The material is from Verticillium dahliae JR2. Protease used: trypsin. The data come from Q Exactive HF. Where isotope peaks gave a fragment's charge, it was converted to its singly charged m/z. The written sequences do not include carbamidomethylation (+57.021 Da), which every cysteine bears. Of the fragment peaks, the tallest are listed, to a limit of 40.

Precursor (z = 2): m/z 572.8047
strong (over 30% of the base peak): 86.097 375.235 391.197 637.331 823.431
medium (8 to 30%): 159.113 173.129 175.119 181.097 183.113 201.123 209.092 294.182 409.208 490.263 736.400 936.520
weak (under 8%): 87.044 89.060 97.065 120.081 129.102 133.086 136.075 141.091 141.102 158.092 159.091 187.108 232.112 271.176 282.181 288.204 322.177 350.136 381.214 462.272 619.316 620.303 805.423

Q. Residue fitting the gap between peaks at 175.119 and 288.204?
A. The distance between the peaks is 113.085, which fits the residue mass of leucine or isoleucine (L/I), 113.084.

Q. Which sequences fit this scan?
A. (-17.03)-QPISVFDSIR
Estimated confidence: 0.99

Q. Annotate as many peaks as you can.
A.
ion	m/z
L/I immonium	86.10
F immonium	120.08
y(1)-NH3+	158.09
int SV-CO	159.11
int IS-CO	173.13
y(1)+	175.12
a(2)+	181.10
int IS-H2O	183.11
int SV	187.11
int IS	201.12
b(2)+	209.09
y(2)-NH3+	271.18
y(2)+	288.20
a(3)+	294.18
b(3)+	322.18
int FDS	350.14
y(3)+	375.24
a(4)+	381.21
b(4)-H2O+	391.20
b(4)+	409.21
y(4)+	490.26
y(5)-H2O+	619.32
y(5)-NH3+	620.30
y(5)+	637.33
y(6)+	736.40
y(7)-H2O+	805.42
y(7)+	823.43
y(8)+	936.52

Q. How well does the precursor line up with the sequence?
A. The error is +2.1 ppm relative to the theoretical m/z of 572.8035.

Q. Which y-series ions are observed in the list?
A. y1, y2, y3, y4, y5, y6, y7 and y8.

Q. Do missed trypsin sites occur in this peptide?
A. No site was missed.

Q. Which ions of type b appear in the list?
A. b2, b3 and b4.